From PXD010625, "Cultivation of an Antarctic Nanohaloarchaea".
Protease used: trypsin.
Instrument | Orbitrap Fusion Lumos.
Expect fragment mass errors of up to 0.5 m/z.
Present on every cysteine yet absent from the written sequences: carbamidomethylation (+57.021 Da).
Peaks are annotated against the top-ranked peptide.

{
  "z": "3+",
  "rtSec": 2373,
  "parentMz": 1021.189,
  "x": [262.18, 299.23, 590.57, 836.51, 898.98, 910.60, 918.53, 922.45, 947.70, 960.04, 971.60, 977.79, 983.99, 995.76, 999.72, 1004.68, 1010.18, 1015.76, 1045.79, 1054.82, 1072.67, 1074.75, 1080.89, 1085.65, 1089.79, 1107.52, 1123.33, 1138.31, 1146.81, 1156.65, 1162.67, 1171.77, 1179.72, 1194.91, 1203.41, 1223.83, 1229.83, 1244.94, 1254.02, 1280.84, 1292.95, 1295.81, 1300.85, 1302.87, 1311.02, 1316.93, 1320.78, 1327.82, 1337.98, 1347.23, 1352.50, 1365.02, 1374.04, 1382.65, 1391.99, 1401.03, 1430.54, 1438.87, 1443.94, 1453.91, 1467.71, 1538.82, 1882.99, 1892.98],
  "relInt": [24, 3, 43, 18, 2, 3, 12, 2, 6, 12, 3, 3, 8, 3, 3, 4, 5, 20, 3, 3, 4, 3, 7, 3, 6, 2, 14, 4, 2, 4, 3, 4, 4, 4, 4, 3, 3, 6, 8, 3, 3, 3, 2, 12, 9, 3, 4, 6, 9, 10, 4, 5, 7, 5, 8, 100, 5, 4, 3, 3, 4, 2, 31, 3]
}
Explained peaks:
ion	m/z
y2 +SR	262.18
y8	910.60
y10 +IR	1179.72
y10^2	590.57
y17^2	1004.68
y19^2 +AV	1089.79
y21^2 +NI	1203.41
y22^3 +T	836.51
y23^2 +D	1311.02
y26^3 +NAA	960.04
y27^3 +A	983.99
b3 +LAN	299.23
b18	1882.99
b26^2	1401.03
y10-NH3	1162.67
b12-H2O	1123.33
b26-H2O^2	1391.99
y24-H2O^2 or y24-NH3^2	1337.98
ID: LANAADTNIAVSELVREDIRELYGADSR
Match probability: 90%
Lower-ranked matches: nothing close
PTMs: none
Molecular formula: C129H213N39O47
Monoisotopic mass: 3060.5476 Da
Share of listed intensity explained: 58%
Bonds covered: 11 of 27
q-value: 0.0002
Stretches of unproven order: N8-I9, A10-V11, S12-D18, I19-R20, E21-D26, S27-R28